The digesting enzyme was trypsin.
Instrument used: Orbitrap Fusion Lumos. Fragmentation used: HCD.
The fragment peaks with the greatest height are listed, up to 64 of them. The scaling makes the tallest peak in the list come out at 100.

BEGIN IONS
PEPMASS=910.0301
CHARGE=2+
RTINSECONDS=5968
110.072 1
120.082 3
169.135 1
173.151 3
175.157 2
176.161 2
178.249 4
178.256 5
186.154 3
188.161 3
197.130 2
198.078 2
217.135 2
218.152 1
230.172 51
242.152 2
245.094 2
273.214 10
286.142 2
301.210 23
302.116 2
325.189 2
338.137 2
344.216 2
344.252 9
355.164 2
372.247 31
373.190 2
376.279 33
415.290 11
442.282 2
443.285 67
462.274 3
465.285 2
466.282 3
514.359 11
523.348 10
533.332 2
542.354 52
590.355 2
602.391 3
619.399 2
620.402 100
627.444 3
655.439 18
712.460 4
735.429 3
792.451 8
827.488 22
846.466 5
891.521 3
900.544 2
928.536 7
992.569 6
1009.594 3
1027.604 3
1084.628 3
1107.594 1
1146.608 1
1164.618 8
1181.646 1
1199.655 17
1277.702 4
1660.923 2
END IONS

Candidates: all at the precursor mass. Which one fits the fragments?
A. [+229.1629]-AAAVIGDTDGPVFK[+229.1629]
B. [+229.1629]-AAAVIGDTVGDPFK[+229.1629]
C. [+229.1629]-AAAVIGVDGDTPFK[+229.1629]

Select B ([+229.1629]-AAAVIGDTVGDPFK[+229.1629]). The b and y ion matches total 15 for A, 21 for B and 13 for C.

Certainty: very strong, 99%
Annotation: 620.402 = y3, 443.285 = b3, 542.354 = b4, 230.172 = whole tag, 376.279 = y1, 372.247 = b2, 301.210 = b1, 827.488 = b7, 655.439 = b5, 1199.655 = b11, 514.359 = a4, 415.290 = a3, 523.348 = y2, 273.214 = a1, 344.252 = a2, 1164.618 = y9, 792.451 = y5, 928.536 = b8, 992.569 = y7, 1277.702 = y10, 712.460 = b6, 1027.604 = b9, 735.429 = y4, 627.444 = a5, 891.521 = y6, 1084.628 = b10, 1009.594 = b9-H2O, 602.391 = y3-H2O, 120.082 = immonium F, 242.152 = internal AAV, 900.544 = a8, 286.142 = internal IGD, 1181.646 = b11-H2O, 1107.594 = y8, 1146.608 = y9-H2O